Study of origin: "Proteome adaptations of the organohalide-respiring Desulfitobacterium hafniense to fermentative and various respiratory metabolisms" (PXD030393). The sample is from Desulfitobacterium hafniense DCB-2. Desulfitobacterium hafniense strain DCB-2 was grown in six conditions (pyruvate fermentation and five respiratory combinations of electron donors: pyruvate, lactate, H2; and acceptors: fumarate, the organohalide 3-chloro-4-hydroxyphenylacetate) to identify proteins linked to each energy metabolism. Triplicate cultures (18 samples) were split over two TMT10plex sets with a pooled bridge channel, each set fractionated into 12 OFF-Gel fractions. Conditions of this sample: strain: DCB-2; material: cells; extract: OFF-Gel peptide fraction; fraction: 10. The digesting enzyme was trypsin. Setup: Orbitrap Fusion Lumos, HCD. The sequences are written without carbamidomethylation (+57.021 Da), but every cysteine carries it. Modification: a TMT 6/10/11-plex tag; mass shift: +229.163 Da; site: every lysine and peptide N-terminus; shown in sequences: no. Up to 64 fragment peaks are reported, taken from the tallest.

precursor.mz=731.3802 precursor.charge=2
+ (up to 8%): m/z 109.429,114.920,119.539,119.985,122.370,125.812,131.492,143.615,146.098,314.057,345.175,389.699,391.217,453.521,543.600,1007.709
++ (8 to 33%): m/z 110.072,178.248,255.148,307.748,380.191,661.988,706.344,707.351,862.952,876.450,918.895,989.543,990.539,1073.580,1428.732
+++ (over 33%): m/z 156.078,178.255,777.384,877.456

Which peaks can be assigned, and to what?
156.078 [y1 +H] | 255.148 [y2 +V] | 706.344 [b5] | 777.384 [b6 +A] | 876.450 [b7 +V] | 989.543 [b8 +I] | 110.072 [imm H]

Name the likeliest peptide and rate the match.
GCASTAVIM(ox)AVH
Confidence: high

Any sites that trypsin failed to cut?
There are none.

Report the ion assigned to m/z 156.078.
For m/z 156.078, the assignment is y1: the last residue (H), charge 1+.